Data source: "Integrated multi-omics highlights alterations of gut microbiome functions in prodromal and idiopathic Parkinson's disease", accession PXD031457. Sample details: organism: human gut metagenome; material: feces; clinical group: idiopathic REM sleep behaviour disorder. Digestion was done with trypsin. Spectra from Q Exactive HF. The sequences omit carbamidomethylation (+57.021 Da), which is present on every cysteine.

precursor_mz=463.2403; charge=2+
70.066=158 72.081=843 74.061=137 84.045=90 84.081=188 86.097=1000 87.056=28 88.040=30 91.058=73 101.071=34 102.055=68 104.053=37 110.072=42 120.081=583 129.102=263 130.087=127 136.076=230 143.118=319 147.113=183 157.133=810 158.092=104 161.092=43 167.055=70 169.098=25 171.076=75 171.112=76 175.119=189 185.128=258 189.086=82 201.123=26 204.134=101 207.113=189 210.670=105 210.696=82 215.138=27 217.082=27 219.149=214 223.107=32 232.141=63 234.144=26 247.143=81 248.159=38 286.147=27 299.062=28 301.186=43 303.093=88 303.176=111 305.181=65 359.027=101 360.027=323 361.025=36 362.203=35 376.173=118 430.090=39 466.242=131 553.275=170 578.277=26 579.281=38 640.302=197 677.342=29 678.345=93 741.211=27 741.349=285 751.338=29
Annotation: 175.119 (y1 +R), 232.141 (y2 +G), 303.176 (y3 +A), 466.242 (y4 +Y), 553.275 (y5 +S), 640.302 (y6 +S), 741.349 (y7 +T), 185.128 (b2 +AL), 158.092 (y1-NH3), 286.147 (y3-NH3), 157.133 (a2), 74.061 (immonium T), 86.097 (immonium L/I), 136.076 (immonium Y)
Proposed peptide: ALTSSYAGR
Assignment confidence: confident, 99%
Mods: none
Precursor error: -0.5 ppm
Share of listed intensity explained: 40%
Bonds covered: 7 of 8
Observed mass: 924.466 Da